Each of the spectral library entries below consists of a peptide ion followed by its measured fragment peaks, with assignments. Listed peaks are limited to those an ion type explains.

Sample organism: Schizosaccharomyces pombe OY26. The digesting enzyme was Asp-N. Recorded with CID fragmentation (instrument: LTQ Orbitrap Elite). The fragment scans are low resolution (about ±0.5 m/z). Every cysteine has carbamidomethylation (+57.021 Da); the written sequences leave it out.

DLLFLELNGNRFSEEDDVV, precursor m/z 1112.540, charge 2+
889.66	15	b15^2
958.72	15	b8
997.50	29	b9-H2O
1004.57	62	b17^2
1054.00	100	b18^2
1266.75	26	y11
1285.76	58	b11
1380.53	16	y12
1432.97	43	b12
1519.81	37	b13
1648.90	30	b14
1777.98	18	b15
Match confidence: firm, 99%